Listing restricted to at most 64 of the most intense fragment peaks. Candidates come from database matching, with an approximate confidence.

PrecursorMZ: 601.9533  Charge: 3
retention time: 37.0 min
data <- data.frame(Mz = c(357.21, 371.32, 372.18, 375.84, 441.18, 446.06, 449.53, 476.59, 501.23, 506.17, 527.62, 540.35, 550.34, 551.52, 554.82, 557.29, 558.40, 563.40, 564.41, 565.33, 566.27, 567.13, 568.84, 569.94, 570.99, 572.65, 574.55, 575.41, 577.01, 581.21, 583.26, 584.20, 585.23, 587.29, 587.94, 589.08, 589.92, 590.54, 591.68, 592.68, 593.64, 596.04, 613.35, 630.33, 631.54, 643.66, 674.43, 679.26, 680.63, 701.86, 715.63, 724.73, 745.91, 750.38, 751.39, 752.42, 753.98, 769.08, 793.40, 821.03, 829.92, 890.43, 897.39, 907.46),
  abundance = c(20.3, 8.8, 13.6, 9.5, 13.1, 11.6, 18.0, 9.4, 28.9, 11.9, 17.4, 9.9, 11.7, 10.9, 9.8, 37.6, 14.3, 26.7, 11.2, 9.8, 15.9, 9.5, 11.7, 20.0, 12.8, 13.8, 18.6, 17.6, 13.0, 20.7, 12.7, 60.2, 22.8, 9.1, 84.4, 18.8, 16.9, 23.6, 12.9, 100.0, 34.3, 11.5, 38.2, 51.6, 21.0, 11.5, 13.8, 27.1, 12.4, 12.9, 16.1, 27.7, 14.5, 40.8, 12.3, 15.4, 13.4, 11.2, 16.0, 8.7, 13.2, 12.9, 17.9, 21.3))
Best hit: HIVEAEAM[Oxidation]NYEGSPIK
Confidence: very strong
Formula: C78H122N20O27S
Monoisotopic mass: 1802.8509 Da
Matched intensity: 32%
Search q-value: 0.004
From protein: Nucleophosmin (NPM1, P06748)
Protein positions: 58-73
Protein's organism: Homo sapiens
Precursor neutral mass: 1802.838 Da
Peptide ends: one end was not made by the enzyme
Fragment ions: {"357.21": "y3", "375.84": "b7 2+", "501.23": "y5", "506.17": "b9 2+", "550.34": "b5", "563.40": "y10 2+", "587.94": "b10 2+", "613.35": "y6-NH3", "630.33": "y6", "679.26": "b6", "750.38": "b7", "751.39": "b7 isotope", "793.40": "y7", "897.39": "b8", "907.46": "y8"}

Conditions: Sample from Homo sapiens. Protease: trypsin. Fragmentation: CID; instrument: LTQ Orbitrap Velos. Fragment tolerance: 0.5 m/z.